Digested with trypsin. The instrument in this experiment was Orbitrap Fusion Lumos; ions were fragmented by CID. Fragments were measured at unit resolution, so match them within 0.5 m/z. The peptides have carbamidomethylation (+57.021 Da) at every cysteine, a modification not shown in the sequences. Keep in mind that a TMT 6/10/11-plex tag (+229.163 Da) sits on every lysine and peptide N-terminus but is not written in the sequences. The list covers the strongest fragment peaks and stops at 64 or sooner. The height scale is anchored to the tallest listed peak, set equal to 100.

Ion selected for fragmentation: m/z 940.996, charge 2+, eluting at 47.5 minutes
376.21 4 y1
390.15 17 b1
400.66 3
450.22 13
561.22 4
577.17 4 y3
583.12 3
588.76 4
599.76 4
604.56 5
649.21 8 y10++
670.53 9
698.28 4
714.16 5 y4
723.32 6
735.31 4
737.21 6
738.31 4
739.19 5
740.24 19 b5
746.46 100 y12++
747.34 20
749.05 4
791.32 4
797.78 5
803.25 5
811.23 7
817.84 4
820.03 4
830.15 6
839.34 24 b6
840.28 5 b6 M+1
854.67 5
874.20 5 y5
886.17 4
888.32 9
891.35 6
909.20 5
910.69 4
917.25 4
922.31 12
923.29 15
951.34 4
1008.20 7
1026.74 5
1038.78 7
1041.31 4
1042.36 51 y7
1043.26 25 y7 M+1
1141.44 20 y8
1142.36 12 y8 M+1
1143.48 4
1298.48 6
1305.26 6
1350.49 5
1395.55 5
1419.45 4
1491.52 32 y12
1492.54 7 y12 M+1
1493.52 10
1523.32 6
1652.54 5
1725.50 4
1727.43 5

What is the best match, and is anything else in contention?
CPPGVVPACHNSK [99%]